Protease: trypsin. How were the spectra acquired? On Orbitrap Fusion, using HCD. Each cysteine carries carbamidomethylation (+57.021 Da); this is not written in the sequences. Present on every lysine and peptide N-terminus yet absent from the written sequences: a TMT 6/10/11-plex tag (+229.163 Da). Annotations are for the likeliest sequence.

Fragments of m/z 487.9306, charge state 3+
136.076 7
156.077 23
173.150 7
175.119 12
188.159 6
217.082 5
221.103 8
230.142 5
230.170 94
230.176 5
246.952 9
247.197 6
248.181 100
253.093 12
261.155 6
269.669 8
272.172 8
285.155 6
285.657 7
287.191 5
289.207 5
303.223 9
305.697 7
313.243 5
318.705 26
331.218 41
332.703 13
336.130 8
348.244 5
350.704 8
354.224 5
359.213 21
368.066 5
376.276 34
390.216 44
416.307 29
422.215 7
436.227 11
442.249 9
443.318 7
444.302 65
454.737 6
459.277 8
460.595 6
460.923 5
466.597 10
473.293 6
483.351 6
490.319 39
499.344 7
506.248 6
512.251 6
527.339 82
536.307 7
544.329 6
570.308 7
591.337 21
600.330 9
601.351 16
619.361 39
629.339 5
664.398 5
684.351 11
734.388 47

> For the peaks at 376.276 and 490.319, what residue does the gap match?
The gap comes to 114.043. The residue that fits is asparagine (N), residue mass 114.043.

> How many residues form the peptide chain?
The peptide has 8 residues.

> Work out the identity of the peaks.
mz,ion
376.276,y1
490.319,y2
619.361,y3
734.388,y4
436.227,y5(2+)
331.218,b1
444.302,b2
591.337,b3
422.215,b5(2+)
473.293,y2-17
601.351,y3-18
527.339,b3-64
664.398,b4-64
303.223,a1
416.307,a2
466.597,precursor-64(3+)
230.170,tag ion

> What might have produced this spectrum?
TIM(+15.99)HDENK (99%)

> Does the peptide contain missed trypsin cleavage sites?
It has none.

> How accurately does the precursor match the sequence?
Calculation gives m/z 487.9306, hence an error of 0.0 ppm.

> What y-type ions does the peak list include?
y1, y2, y3, y4 and y5.

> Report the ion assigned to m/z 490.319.
Assignment for m/z 490.319: y2, i.e. the last 2 residues (NK), charge 1+.